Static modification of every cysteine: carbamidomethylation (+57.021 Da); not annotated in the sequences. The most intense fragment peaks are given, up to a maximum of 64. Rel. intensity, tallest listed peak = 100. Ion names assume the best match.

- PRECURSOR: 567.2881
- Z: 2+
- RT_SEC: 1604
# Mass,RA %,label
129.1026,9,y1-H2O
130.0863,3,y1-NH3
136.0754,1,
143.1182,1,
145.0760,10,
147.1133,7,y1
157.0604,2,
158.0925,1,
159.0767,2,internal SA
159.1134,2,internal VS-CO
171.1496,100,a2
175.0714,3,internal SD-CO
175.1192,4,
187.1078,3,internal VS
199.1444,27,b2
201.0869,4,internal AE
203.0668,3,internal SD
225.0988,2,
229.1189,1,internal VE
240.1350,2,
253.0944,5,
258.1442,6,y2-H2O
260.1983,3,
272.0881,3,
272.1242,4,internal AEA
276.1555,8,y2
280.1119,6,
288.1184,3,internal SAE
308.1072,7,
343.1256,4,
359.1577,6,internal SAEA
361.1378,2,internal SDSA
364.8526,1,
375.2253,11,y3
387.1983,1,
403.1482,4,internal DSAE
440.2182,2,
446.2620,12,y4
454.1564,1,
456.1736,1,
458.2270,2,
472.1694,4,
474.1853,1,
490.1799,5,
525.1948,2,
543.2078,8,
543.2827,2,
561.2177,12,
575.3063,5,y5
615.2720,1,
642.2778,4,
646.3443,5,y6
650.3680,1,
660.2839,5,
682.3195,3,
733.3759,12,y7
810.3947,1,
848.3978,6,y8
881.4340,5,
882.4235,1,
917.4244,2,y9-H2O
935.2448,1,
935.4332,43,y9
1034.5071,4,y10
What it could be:
#1 VVSDSAEAVEK (very high)
Modified residues: none; Monoisotopic mass: 1132.5612 Da; Precursor error: +0.4 ppm; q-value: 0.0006; Peptide ends: one end was not made by the enzyme; Order taken from the database: none

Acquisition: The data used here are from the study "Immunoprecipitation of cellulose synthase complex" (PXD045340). The biological source of the sample is Arabidopsis thaliana. Sample conditions: material: seedlings; genotype: expressing LTi6b-GFP; treatment: control bait LTi6b-GFP; time: 10 days old; extract: GFP-Trap immunoprecipitation, on-bead trypsin digest. Digestion: trypsin. Fragmentation was carried out by HCD, with Q Exactive as the instrument.